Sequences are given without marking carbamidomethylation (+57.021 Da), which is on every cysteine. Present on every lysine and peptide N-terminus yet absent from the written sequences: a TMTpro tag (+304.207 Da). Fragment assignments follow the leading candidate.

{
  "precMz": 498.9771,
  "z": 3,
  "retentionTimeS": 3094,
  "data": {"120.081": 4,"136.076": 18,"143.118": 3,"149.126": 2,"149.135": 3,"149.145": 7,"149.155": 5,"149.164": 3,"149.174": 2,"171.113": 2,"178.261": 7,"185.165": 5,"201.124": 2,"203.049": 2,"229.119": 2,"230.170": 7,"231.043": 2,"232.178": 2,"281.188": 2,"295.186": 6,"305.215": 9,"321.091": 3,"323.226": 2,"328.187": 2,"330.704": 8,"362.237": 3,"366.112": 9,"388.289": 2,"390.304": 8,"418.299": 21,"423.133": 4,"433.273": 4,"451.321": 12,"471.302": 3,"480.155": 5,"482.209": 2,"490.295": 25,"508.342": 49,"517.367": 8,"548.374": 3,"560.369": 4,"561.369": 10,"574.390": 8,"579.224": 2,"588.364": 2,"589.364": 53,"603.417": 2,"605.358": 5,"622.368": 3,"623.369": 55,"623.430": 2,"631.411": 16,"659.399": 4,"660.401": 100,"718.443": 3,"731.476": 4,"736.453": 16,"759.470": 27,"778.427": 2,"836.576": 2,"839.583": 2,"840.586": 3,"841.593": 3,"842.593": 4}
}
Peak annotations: int VA-CO at 143.118; int VA at 171.113; int LD-CO at 201.124; int LD at 229.119; whole tag at 305.215; int VLD at 328.187; b1 at 362.237; b2 at 433.273; y1 at 451.321; b3 at 490.295; y2 at 508.342; a4 at 561.369; b4 at 589.364; y3-H2O at 605.358; y3 at 623.369; b5 at 660.401; y4-H2O at 718.443; a6 at 731.476; y4 at 736.453; b6 at 759.470
Sequence: GAGVAVLDGK
Conf.: very strong, 99%
Monoisotopic mass: 1493.9063 Da | Precursor error: +2.1 ppm | Explained intensity: 64% | Protein match: Influenza virus NS1A-binding protein homolog (Ivns1abp, Q920Q8) | Neutral mass: 1493.909 Da | Residues the ladder does not order: none

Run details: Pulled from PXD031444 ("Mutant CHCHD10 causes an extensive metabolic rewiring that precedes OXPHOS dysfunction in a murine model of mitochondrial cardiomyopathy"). Source organism: Mus musculus. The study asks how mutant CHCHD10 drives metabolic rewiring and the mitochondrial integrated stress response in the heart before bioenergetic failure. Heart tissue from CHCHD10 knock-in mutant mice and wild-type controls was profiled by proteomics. Recorded for this sample: material: heart. Digestion protease: trypsin. The measurements used Orbitrap Fusion Lumos as the mass spectrometer and HCD for fragmentation.